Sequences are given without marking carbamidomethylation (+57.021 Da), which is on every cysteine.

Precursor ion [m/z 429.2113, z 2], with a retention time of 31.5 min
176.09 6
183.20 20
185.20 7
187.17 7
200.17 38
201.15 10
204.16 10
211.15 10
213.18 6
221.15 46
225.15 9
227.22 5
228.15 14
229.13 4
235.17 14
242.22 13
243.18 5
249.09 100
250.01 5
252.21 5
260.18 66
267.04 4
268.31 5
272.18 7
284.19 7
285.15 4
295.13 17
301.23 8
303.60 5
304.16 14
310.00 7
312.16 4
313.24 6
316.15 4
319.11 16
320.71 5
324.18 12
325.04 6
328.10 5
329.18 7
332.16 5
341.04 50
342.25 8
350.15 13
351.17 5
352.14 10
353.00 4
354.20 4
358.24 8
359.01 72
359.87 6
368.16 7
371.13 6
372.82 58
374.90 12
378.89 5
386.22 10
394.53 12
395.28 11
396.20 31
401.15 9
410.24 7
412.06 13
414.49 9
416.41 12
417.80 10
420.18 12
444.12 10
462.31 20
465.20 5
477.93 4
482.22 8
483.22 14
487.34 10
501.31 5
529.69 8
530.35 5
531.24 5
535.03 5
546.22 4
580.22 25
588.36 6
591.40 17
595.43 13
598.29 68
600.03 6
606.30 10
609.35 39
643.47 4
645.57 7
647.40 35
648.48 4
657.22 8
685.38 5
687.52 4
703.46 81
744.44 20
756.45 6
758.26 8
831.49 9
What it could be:
1. (pyro)-QHFSDLK (prob. 95%)
Error: +0.2 ppm; Explained intensity: 32%; Bond coverage: 4 of 6; Protein match: Cytokine receptor-like factor 3 (Crlf3, Q9Z2L7); Measured neutral mass: 856.408 Da; Order not fixed by the main ion series: Q1-H2, L6-K7
Peak assignments: a2 (221.15); y2-H2O or b4²⁺ (242.22); b2 (249.09); y2 (260.18); y3-NH3 (358.24); a3 (368.16); b3 (396.20); p-H2O²⁺ (420.18); y4 (462.31); b4-H2O (465.20); b4 (483.22); b5-H2O (580.22); b5 (598.29); y5 (609.35)

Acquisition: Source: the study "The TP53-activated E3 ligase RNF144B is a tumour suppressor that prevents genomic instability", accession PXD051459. The sample originates from Mus musculus. The study asks which proteins the TP53 target E3 ubiquitin ligase RNF144B controls during suppression of transformation. Oncogene-expressing (E1A and HRas G12V) mouse embryonic fibroblasts carrying a control shRNA against Renilla luciferase or an shRNA against Rnf144b were compared by label-free steady-state proteomics in three biological replicates each. The sample: material: oncogene-expressing (E1A, HRas G12V) mouse embryonic fibroblasts; genotype: control shRNA (Renilla); medium: DMEM with 10% FBS. Enzymatic digestion was performed using trypsin. The fragmentation method was HCD, and the measurements were made on Orbitrap Eclipse. Fragment tolerance: 0.5 m/z.